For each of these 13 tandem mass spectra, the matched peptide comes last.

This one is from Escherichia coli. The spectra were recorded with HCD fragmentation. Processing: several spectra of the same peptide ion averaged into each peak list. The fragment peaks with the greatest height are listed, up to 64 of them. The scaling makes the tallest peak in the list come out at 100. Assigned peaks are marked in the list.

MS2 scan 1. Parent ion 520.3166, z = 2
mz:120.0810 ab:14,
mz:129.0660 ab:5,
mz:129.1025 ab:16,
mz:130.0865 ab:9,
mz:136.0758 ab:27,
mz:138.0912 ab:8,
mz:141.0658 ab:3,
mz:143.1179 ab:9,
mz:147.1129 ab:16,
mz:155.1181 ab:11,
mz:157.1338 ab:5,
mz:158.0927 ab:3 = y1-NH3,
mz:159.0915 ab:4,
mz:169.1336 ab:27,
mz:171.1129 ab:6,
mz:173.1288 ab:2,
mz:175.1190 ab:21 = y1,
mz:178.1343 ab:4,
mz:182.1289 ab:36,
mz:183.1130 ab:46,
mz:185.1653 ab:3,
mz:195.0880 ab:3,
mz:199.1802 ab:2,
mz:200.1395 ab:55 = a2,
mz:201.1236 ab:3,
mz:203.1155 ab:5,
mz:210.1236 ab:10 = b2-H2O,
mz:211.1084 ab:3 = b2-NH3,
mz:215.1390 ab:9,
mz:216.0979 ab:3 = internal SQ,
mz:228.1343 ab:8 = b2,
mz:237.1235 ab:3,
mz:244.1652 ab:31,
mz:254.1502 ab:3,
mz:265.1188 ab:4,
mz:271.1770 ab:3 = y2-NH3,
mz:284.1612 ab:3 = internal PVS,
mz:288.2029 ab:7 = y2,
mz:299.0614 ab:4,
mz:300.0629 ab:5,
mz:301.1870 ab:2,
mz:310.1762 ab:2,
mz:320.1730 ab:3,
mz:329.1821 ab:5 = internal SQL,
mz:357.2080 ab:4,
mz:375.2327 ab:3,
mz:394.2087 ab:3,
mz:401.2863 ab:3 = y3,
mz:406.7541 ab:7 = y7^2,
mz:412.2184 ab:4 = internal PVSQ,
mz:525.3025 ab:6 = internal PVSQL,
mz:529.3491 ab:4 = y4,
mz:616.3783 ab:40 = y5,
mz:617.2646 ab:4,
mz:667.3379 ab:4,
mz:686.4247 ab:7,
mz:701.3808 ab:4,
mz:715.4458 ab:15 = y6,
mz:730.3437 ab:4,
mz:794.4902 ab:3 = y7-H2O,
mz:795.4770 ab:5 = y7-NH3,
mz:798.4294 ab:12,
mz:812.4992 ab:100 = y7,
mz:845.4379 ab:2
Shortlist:
1. QVPVSQLIR (secure)
Elemental formula: C46H82N14O13
Protein match: D-alanyl-D-alanine carboxypeptidase DacA (dacA, P0AEB2)

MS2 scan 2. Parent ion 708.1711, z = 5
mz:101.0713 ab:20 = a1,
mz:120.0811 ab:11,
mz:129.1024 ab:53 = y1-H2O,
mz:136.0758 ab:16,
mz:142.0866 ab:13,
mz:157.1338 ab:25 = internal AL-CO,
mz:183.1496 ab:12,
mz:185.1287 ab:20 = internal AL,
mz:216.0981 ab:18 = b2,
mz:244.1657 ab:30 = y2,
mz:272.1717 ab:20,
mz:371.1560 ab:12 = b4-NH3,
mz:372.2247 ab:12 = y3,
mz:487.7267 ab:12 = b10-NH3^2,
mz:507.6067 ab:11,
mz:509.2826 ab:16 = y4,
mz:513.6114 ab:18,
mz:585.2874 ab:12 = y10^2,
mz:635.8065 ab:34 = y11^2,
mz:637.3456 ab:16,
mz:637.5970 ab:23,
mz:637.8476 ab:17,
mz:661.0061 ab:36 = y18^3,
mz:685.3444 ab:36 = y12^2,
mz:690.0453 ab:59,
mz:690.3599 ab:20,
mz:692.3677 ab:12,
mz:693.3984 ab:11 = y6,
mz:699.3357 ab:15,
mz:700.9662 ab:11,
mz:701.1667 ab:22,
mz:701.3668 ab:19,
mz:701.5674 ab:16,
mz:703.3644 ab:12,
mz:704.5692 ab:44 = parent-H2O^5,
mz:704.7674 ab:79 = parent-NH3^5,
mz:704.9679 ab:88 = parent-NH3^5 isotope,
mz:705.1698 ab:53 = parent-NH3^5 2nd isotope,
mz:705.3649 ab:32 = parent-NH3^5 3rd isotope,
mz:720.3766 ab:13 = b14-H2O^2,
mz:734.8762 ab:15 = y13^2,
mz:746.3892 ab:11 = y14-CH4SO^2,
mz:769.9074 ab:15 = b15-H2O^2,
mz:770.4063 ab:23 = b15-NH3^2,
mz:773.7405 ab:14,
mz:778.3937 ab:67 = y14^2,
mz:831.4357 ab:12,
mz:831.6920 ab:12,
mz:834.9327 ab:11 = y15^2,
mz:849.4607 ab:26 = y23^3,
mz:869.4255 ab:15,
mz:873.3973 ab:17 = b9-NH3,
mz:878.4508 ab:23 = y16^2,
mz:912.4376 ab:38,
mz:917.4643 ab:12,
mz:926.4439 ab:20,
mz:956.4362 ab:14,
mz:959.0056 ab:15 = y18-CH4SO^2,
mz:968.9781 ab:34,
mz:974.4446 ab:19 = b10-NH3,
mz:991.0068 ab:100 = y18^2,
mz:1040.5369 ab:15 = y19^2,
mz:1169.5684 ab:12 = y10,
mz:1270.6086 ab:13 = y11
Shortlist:
1. QSATGTKTDTPIQKVPQSISVVTAEEM(ox)ALHQPK (probable)
Elemental formula: C151H254N42O53S
Protein match: Ferrichrome outer membrane transporter/phage receptor (fhuA, P06971)

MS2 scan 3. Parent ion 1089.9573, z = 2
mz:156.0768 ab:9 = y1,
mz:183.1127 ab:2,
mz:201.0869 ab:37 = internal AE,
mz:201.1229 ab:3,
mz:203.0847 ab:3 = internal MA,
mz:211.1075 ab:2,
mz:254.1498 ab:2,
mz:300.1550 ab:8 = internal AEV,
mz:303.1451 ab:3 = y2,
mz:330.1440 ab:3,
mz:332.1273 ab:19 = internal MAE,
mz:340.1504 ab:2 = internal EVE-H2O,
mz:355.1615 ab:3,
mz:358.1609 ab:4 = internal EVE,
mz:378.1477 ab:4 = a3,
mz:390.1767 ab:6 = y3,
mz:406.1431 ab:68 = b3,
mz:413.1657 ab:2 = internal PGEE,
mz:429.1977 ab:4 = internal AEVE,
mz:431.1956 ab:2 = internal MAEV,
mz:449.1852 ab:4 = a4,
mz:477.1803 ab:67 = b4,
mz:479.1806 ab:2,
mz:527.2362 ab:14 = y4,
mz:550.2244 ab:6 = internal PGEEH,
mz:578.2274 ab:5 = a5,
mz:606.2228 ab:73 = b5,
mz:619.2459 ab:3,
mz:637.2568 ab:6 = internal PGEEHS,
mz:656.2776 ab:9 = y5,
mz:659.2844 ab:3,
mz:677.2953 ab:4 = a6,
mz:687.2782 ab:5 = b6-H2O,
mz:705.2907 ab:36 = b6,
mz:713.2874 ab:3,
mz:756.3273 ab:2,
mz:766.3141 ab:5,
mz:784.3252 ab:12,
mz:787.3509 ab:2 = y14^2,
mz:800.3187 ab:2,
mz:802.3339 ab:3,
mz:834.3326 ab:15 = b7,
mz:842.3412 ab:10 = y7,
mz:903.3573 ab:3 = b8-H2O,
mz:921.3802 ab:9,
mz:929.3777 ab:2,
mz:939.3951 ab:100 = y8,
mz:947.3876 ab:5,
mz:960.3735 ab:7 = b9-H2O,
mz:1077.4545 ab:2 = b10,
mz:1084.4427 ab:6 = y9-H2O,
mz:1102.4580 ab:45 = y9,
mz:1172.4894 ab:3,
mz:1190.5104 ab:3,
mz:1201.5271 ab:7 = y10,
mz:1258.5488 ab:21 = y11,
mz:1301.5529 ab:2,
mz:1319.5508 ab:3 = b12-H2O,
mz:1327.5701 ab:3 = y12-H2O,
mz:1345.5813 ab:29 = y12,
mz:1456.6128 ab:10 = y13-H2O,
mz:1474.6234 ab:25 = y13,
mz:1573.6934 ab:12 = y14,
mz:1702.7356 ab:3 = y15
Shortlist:
1. Q(pyro)YMAEVESGVYPGEEHSFH (secure)
Elemental formula: C97H131N23O33S
Protein match: 3-methyl-2-oxobutanoate hydroxymethyltransferase (panB, P31057)

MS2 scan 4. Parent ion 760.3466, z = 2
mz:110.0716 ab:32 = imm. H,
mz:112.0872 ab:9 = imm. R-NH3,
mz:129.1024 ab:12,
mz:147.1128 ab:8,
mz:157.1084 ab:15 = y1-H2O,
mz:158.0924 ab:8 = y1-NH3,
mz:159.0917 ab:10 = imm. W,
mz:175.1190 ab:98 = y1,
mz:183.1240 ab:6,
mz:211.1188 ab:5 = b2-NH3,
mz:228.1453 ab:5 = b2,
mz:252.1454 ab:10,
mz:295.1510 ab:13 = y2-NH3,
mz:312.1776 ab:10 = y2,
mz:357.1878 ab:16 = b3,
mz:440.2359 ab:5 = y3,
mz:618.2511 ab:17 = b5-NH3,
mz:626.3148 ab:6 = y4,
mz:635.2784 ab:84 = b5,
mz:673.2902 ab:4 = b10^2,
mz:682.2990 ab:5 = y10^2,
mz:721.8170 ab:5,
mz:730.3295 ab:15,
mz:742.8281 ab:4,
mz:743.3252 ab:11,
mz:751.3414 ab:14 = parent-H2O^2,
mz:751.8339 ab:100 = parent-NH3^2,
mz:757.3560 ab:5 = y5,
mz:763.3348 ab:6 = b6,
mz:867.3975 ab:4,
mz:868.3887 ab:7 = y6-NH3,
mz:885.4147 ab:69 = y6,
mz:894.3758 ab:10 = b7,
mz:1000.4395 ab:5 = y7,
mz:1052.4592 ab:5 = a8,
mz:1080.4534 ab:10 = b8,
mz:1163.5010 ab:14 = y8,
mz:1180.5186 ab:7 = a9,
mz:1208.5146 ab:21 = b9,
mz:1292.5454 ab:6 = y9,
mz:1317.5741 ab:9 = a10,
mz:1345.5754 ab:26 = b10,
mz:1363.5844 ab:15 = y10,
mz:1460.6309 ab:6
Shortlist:
1. RAEYDQMWQHR (secure)
Elemental formula: C65H94N22O19S
Protein match: Curved DNA-binding protein (cbpA, P36659)

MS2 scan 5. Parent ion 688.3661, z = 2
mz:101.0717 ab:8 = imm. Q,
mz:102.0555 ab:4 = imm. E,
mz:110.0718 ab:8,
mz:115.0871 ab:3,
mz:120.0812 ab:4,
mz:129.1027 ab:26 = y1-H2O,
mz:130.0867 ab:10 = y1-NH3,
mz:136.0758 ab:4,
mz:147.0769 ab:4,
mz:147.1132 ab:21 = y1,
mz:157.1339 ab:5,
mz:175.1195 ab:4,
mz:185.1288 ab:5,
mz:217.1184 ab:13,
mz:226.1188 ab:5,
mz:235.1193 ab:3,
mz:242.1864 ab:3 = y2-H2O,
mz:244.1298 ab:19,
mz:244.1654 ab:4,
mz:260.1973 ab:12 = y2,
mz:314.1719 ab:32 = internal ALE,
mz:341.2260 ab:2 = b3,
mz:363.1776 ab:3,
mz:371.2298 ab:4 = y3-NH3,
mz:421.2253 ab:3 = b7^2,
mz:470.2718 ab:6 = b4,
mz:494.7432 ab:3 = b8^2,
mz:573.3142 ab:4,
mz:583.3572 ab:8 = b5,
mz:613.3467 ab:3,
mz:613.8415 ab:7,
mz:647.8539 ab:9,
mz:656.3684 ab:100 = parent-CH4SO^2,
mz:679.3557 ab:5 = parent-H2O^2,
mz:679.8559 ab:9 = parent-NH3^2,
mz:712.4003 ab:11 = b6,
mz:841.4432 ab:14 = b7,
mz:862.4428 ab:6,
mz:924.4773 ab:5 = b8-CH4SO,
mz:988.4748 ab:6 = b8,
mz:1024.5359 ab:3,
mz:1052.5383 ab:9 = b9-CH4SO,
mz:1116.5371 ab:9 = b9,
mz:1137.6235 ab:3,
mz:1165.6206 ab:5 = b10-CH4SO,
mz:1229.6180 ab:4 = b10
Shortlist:
1. RALEIEEM(ox)QLK (secure)
Elemental formula: C58H102N16O20S
Protein match: DNA-directed RNA polymerase subunit beta (rpoB, P0A8V2)

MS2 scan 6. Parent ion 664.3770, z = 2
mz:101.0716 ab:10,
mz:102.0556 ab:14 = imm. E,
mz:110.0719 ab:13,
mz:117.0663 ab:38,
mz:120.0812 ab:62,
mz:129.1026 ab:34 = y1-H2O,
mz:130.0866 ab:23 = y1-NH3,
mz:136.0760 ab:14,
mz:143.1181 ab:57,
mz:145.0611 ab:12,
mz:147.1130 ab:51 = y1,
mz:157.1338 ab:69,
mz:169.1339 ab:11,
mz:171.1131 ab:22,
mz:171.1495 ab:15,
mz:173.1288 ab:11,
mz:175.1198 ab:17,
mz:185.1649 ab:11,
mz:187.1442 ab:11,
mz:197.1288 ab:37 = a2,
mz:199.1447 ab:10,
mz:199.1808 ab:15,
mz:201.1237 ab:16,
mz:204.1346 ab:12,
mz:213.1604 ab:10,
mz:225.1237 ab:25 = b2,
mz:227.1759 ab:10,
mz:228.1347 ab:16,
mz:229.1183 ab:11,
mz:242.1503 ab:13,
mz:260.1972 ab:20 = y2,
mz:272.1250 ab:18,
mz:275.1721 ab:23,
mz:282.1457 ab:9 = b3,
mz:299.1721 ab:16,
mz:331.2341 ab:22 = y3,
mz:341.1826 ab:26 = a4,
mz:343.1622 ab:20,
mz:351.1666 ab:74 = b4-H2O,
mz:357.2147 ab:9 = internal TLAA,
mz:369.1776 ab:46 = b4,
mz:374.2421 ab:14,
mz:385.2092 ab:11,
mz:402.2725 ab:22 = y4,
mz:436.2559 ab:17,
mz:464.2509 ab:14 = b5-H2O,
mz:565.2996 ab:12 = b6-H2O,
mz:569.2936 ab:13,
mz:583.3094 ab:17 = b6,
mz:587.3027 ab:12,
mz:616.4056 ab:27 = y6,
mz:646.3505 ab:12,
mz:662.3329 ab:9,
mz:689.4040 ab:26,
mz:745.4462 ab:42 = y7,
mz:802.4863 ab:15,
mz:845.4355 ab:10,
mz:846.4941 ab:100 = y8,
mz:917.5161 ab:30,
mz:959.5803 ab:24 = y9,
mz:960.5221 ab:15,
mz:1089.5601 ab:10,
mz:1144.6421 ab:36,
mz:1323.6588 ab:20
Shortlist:
1. Q(pyro)IGSLTETLAAIK (secure)
Elemental formula: C59H102N14O20
Protein match: Enolase (eno, P0A6P9)

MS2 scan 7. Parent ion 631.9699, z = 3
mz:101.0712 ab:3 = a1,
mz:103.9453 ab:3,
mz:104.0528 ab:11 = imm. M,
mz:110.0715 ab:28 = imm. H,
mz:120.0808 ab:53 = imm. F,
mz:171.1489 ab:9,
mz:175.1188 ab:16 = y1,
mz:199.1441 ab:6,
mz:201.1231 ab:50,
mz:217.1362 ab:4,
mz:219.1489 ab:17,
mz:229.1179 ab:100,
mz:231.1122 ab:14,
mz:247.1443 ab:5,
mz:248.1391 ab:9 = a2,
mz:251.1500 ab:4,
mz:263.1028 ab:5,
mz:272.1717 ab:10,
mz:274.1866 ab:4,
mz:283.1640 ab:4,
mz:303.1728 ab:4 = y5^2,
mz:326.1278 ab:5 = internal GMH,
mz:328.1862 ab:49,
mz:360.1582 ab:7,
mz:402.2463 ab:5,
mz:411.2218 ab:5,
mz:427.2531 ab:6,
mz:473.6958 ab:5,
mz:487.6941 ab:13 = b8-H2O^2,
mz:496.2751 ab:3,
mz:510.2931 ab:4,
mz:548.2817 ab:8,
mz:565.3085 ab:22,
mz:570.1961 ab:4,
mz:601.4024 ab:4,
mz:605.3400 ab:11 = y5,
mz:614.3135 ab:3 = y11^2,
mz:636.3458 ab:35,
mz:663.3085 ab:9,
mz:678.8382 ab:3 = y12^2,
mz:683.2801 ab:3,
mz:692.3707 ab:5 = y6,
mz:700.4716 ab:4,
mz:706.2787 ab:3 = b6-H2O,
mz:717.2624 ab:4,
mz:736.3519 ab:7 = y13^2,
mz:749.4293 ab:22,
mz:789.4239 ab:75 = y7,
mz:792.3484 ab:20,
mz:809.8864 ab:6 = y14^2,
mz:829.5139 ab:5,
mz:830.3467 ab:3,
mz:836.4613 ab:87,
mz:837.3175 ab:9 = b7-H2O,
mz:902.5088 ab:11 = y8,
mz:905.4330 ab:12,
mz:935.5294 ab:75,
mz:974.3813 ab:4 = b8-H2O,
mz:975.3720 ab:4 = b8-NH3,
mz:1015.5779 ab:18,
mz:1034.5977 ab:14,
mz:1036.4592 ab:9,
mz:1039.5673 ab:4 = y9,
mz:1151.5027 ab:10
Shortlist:
1. QFFDEGMHLPSPYGIR (secure)
Elemental formula: C87H124N22O24S

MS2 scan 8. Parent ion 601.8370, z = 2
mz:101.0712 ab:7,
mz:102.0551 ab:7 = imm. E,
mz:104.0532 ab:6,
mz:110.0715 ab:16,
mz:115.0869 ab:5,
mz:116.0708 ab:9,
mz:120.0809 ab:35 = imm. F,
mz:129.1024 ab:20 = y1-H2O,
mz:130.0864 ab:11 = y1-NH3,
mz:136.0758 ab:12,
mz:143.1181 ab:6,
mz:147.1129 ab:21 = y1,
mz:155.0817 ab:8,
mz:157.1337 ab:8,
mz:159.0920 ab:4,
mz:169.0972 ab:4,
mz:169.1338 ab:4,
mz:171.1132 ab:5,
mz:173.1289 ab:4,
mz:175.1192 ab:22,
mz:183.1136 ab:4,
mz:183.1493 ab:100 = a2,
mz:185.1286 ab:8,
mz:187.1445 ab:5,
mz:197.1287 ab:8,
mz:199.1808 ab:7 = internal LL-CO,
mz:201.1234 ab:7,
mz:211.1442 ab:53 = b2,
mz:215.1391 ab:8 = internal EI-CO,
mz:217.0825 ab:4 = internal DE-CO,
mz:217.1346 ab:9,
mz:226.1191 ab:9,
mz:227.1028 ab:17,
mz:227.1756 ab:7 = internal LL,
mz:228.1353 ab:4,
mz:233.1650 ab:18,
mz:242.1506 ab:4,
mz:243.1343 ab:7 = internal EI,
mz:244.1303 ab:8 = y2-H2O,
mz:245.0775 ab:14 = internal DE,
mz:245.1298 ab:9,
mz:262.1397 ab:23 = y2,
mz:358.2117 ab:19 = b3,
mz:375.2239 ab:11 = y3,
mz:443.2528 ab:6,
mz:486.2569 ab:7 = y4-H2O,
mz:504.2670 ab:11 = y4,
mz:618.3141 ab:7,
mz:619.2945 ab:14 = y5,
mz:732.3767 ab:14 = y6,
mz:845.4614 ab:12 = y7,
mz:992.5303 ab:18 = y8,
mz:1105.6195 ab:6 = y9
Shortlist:
1. PLFLLDEIDK (secure)
Elemental formula: C57H91N11O17
Protein match: Lon protease (lon, P0A9M0)

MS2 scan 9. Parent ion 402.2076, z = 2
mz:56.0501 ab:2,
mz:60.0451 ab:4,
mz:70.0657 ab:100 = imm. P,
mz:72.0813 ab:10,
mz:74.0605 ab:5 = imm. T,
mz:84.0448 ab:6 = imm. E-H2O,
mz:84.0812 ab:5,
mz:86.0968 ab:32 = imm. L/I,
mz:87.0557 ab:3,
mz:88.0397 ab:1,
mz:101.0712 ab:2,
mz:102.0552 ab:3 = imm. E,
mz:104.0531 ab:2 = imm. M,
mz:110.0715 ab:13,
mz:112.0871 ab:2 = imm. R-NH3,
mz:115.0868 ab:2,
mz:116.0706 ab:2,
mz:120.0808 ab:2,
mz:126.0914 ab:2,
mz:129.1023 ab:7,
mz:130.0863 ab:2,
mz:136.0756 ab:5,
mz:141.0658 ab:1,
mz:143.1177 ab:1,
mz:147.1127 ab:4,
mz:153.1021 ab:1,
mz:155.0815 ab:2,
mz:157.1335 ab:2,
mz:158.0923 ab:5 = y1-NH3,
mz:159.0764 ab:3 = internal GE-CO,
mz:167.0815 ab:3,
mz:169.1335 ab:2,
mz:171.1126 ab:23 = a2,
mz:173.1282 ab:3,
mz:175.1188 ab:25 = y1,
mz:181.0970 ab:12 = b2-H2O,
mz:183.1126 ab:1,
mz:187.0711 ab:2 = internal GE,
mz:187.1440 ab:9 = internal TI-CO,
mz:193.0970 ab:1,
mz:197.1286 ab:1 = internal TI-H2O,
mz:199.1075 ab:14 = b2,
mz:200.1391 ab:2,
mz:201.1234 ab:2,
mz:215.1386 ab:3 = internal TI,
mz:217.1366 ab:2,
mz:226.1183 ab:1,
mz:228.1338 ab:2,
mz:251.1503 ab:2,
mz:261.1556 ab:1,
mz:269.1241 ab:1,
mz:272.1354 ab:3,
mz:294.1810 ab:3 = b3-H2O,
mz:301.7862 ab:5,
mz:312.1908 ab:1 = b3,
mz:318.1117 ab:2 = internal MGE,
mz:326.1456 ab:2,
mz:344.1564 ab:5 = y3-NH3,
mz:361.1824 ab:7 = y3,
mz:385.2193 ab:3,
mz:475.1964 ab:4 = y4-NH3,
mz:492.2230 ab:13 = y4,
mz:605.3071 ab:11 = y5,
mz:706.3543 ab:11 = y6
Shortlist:
1. PTIMGER (secure)
Elemental formula: C33H58N10O11S
Protein match: Methionine aminopeptidase (map, P0AE18)

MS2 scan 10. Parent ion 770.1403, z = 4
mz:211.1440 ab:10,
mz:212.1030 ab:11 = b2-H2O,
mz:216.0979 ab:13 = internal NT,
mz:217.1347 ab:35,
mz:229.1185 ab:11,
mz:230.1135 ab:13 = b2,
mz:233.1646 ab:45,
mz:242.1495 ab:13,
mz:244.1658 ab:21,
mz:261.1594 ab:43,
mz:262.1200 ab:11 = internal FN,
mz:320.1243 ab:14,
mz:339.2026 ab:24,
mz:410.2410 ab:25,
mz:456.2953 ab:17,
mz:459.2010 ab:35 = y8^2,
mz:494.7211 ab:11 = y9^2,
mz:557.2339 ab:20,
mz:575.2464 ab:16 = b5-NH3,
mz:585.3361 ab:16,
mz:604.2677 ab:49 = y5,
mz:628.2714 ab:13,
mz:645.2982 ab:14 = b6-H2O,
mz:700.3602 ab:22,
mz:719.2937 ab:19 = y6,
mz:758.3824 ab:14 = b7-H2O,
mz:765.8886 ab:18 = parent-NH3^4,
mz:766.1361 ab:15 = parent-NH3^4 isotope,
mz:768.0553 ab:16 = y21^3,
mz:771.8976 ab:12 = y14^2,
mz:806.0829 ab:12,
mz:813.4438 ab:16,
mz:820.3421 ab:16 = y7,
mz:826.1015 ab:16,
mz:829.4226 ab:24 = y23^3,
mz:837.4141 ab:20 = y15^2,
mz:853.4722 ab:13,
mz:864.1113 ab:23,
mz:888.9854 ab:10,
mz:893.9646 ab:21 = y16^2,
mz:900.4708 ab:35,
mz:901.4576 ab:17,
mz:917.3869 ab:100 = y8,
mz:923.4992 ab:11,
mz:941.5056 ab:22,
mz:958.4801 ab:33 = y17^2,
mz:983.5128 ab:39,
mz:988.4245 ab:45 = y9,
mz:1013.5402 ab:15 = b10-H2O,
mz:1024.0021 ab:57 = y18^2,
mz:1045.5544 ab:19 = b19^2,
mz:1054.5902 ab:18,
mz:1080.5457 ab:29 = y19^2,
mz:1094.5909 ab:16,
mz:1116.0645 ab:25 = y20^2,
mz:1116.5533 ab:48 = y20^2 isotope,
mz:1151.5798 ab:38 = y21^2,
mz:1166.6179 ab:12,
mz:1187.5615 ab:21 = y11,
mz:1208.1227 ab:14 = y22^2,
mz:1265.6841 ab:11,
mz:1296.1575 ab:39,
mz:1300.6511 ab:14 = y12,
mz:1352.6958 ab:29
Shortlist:
1. QTFNTAIAAIMELMNKLAKAPTDGEQDR (secure)
Elemental formula: C131H217N37O44S2
Protein match: Leucine--tRNA ligase (leuS, P07813)

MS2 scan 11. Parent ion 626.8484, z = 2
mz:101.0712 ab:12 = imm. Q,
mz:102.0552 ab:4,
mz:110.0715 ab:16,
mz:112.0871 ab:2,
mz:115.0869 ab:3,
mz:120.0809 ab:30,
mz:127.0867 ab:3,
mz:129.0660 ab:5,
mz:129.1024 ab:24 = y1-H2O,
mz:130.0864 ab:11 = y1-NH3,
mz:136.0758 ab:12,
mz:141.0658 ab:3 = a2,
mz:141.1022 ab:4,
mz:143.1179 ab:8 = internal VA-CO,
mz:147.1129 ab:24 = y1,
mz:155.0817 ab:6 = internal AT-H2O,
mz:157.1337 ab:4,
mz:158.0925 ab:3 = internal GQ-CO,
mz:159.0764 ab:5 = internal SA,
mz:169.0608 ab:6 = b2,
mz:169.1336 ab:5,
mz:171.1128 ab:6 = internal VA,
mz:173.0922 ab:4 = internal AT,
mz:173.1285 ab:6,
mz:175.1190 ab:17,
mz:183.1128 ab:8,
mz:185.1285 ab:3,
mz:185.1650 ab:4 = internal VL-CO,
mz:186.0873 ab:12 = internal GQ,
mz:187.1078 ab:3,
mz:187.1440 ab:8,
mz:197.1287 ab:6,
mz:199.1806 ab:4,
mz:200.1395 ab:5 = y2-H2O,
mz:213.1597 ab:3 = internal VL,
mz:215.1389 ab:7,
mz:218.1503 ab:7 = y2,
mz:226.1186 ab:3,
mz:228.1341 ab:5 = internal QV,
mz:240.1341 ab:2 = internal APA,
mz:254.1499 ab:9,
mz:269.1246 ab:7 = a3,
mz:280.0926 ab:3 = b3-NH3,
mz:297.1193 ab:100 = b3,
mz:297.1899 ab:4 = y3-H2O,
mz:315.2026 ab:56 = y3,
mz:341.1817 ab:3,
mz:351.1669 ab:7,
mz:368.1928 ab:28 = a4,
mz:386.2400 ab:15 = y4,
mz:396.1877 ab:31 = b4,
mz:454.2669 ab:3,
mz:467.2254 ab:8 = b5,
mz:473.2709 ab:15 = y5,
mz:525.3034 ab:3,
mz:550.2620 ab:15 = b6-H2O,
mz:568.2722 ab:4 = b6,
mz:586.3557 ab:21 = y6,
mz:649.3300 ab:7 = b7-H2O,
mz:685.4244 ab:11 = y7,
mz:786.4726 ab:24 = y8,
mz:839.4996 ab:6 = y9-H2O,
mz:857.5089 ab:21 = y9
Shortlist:
1. Q(pyro)GQVATVLSAPAK (secure)
Elemental formula: C55H93N15O18
Protein match: Bifunctional aspartokinase/homoserine dehydrogenase 1 (thrA, P00561)

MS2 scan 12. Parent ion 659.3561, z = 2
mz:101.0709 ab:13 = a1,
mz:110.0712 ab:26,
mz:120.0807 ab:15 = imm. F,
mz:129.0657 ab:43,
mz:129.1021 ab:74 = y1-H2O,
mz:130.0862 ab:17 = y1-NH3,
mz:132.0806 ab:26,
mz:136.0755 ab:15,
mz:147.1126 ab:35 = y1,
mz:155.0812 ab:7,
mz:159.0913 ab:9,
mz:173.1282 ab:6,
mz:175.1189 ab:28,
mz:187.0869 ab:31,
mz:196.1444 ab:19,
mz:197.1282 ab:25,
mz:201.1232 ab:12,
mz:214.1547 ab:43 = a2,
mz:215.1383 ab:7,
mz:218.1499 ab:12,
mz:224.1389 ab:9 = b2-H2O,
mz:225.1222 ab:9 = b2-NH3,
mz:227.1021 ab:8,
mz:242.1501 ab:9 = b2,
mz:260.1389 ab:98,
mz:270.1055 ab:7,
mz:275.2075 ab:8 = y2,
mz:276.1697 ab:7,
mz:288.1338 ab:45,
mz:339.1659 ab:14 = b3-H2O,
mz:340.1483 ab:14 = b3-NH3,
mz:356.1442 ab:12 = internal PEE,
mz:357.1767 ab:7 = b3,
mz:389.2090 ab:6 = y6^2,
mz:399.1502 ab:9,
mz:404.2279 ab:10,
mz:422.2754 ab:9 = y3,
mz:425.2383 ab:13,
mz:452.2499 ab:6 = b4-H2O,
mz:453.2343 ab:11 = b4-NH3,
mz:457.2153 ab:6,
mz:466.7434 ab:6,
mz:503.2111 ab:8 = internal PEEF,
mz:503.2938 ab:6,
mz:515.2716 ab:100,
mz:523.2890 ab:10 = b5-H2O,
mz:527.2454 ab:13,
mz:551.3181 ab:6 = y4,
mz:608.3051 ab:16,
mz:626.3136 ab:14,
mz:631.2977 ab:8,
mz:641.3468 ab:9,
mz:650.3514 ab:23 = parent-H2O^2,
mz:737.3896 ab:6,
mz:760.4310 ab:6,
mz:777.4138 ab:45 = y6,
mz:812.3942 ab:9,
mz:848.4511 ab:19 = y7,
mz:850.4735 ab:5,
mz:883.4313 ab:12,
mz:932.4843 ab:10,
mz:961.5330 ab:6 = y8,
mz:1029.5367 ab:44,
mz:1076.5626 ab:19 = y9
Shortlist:
1. QIDLAPEEFKK (secure)
Elemental formula: C60H96N14O19
Protein match: Putative lipoprotein AcfD homolog (yghJ, P0CK95)

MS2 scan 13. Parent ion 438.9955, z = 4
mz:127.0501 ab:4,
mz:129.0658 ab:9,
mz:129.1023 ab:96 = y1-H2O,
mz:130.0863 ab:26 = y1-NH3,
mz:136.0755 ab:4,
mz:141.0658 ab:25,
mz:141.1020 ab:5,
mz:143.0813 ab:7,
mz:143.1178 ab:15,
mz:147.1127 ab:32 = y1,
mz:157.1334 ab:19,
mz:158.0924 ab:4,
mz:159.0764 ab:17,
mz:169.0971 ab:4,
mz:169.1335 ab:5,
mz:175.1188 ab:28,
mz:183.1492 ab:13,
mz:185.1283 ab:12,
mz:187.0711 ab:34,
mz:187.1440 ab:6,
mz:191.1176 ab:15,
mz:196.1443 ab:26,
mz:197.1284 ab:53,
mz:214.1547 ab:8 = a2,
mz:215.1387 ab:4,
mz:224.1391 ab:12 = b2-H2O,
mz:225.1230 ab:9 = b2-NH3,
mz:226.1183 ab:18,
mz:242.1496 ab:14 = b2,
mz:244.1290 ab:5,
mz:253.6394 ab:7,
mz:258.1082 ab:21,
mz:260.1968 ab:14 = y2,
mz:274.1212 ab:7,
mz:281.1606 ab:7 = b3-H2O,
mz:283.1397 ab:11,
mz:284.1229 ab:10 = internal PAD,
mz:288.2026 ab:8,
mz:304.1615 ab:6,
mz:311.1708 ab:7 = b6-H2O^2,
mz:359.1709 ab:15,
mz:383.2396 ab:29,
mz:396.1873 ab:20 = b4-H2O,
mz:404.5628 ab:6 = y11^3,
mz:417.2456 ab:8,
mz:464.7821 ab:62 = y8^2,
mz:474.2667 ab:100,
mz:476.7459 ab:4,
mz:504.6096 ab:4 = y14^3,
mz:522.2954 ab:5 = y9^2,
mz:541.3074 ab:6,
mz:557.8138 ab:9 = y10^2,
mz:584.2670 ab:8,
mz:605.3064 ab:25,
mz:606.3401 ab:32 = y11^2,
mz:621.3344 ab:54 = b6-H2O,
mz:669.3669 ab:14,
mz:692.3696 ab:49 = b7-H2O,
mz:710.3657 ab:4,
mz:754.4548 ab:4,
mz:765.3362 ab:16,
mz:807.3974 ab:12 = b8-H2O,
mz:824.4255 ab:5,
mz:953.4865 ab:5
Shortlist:
1. QLGDKPADVRDVAQLK (probable)
Elemental formula: C75H129N23O25
Protein match: Phosphoribosylformylglycinamidine synthase (purL, P15254)